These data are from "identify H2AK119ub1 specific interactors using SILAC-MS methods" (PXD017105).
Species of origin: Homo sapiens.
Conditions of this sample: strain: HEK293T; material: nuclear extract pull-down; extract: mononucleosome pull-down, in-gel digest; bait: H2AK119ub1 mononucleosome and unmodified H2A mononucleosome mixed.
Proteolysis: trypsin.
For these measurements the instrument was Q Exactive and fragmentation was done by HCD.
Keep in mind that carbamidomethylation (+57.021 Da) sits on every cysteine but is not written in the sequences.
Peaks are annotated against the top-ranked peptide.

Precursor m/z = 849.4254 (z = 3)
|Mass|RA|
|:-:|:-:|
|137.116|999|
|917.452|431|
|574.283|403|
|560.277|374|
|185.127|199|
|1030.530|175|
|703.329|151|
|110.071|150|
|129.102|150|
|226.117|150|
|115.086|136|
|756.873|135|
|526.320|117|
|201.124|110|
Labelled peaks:
185.127  y1
226.117  internal-PQ
574.283  y4
703.329  y5
756.873  y12++
917.452  y7
1030.530  y8
Interpretation: K[+8.0142]MQQENMK[+8.0142]PQEQLTLEPYER[+10.0083]
Assignment confidence: strong, 90%
Other contenders: none
Intensity explained: 45%
Bonds covered: 6 of 19
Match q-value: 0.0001
Measured neutral mass: 2545.254 Da